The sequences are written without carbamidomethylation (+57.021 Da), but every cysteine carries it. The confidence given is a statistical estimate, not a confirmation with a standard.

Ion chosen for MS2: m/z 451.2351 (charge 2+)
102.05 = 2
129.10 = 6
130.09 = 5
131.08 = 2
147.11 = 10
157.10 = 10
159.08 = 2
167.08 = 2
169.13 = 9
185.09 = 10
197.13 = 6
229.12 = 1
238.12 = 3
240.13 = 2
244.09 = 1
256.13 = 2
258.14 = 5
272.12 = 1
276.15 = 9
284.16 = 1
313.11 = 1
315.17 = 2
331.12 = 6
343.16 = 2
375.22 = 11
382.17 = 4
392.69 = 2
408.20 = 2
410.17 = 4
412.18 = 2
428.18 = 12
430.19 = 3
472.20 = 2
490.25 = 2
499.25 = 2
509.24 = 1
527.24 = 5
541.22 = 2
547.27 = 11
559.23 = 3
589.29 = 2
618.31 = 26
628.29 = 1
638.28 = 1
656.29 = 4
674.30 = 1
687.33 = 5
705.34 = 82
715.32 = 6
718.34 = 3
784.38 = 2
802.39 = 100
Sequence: VPSAGDVEK (secure, 99%)
Molecular formula: C38H64N10O15 | Calculated monoisotopic mass: 900.4553 Da | Precursor mass error: +0.4 ppm | Intensity explained: 89% | Neutral mass: 900.456 Da | Stretches of unproven order: none
Peaks accounted for:
102.05 = 2 imm. E
129.10 = 6 y(1)-H2O
130.09 = 5 y(1)-NH3
131.08 = 2 internal-SA-CO
147.11 = 10 y(1)
157.10 = 10 internal-PS-CO
159.08 = 2 internal-SA
167.08 = 2 internal-PS-H2O
169.13 = 9 a(2)
185.09 = 10 internal-PS
197.13 = 6 b(2)
229.12 = 1 internal-VE
238.12 = 3 internal-PSA-H2O
240.13 = 2 none
244.09 = 1 internal-AGD
256.13 = 2 internal-PSA
258.14 = 5 y(2)-H2O
272.12 = 1 internal-GDV
276.15 = 9 y(2)
284.16 = 1 b(3)
313.11 = 1 none
315.17 = 2 none
331.12 = 6 internal-SAGD
343.16 = 2 internal-AGDV
375.22 = 11 y(3)
382.17 = 4 none
392.69 = 2 y(8)-H2O²⁺
408.20 = 2 none
410.17 = 4 none
412.18 = 2 none
428.18 = 12 internal-PSAGD
430.19 = 3 none
472.20 = 2 none
490.25 = 2 y(4)
499.25 = 2 a(6)
509.24 = 1 b(6)-H2O
527.24 = 5 b(6)
541.22 = 2 none
547.27 = 11 y(5)
559.23 = 3 none
589.29 = 2 none
618.31 = 26 y(6)
628.29 = 1 none
638.28 = 1 none
656.29 = 4 none
674.30 = 1 none
687.33 = 5 y(7)-H2O
705.34 = 82 y(7)
715.32 = 6 none
718.34 = 3 none
784.38 = 2 y(8)-H2O
802.39 = 100 y(8)

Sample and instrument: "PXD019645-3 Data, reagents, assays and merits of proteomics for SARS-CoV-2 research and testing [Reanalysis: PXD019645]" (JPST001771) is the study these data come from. The sample: material: cells. Enzyme used for proteolysis: trypsin. Note that the instrument was Orbitrap Fusion Lumos.